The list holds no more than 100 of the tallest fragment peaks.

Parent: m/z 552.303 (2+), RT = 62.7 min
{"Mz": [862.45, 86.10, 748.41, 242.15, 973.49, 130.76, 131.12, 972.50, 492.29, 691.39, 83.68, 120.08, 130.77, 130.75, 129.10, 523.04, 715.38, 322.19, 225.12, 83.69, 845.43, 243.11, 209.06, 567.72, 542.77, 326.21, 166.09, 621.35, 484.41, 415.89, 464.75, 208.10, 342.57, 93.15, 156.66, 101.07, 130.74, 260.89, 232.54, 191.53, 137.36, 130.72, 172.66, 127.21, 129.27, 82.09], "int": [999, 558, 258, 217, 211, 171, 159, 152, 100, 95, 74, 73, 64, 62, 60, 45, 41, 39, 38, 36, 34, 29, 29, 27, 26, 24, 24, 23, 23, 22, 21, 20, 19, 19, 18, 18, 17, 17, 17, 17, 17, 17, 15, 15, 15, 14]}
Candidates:
  IQNGAQGIRF | near certain, 99%
Modified residues: none
Chemical formula: C48H78N16O14
Calculated mass: 1102.5883 Da
Matched intensity: 67%
Bonds covered: 6 of 9
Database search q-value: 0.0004
Taxon: Homo sapiens
Observed mass: 1102.591 Da
Order taken from the database: I1-Q2, A5-Q6, G7-I8
Matched peaks: 862.45 is y8 | 86.10 is imm(L/I) | 748.41 is y7 | 242.15 is b2 | 973.49 is y9-NH3 | 492.29 is y4 | 691.39 is y6 | 120.08 is imm(F) | 322.19 is y2 | 225.12 is b2-NH3 | 845.43 is y8-NH3 | 243.11 is int. QN | 166.09 is y1 | 101.07 is imm(Q)

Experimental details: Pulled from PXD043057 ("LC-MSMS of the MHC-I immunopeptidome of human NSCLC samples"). The origin of the sample is Homo sapiens. The sample: material: lung tumor tissue; clinical group: non-small cell lung carcinoma; extract: MHC class I immunoprecipitation (W6/32), eluted peptides. Enzyme field: none; sample not digested. The mass spectrometer used for acquisition was orbitrap.